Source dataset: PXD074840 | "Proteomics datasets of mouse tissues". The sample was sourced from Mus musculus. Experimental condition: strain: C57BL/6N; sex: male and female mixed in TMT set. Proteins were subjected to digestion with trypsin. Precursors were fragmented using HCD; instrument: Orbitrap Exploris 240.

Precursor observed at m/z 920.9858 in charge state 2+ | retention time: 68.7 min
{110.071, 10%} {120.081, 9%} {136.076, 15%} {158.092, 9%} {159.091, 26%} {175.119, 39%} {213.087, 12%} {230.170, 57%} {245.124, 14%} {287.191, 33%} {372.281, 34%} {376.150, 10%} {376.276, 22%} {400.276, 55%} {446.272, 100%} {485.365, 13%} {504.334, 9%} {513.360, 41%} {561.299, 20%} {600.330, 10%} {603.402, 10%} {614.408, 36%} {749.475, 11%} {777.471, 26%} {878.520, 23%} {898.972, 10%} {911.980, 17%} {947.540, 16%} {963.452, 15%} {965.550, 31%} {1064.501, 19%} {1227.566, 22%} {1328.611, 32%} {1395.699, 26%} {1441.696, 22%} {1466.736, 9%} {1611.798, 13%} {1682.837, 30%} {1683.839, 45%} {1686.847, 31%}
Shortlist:
  [+229.1629]-GLLTYTSWEDALSR: very strong
PTMs: a TMT 6/10/11-plex tag on the N-terminus
Theoretical neutral mass: 1839.9570 Da
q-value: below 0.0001
Protein's organism: Mus musculus
Observed mass: 1839.957 Da
Order not shown by the fragments: W8-E9, L12-S13
Explained peaks:
mz,ion
175.119,y1
446.272,y4
561.299,y5
963.452,y8
1064.501,y9
1227.566,y10
1328.611,y11
1441.696,y12
287.191,b1
400.276,b2
513.360,b3
614.408,b4
777.471,b5
878.520,b6
965.550,b7
1395.699,b10
1466.736,b11
158.092,y1-NH3
245.124,y2-NH3
947.540,b7-H2O
372.281,a2
485.365,a3
749.475,a5
911.980,p-H2O++
136.076,Y immonium
159.091,W immonium
230.170,whole tag